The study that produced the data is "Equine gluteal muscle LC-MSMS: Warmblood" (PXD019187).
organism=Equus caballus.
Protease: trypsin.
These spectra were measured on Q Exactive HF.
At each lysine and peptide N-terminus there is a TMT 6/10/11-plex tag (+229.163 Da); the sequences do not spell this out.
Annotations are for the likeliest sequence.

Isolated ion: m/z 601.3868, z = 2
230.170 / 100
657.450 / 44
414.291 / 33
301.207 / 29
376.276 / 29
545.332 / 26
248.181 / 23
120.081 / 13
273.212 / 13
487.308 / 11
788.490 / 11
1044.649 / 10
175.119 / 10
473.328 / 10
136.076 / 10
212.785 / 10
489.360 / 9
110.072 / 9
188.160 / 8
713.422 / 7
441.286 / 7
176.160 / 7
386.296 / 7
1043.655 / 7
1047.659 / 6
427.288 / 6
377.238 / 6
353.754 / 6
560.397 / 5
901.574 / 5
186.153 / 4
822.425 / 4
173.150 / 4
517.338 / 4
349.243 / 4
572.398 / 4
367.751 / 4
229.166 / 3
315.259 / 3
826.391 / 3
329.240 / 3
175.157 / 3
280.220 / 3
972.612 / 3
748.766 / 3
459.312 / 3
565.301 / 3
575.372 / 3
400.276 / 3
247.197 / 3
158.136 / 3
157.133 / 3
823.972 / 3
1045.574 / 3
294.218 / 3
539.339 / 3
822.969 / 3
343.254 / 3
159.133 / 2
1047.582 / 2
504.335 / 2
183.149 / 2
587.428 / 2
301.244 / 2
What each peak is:
ion	m/z
y1 +K	376.276
y2 +L	489.360
y3 +A	560.397
y4 +P	657.450
y5 +M	788.490
y6 +L	901.574
b1 +A	301.207
b2 +L	414.291
b3 +M	545.332
b5 +PA	713.422
a1	273.212
a2	386.296
a3	517.338
cleaved tag	230.170
Call: ALMPALK
Conf.: 0.99
Modified residues: only the fixed ones
Formula: C50[13C]8H102N10[15N]2O12S
Calculated monoisotopic mass: 1200.7670 Da
Mass error: -6.6 ppm
Organism: Equus caballus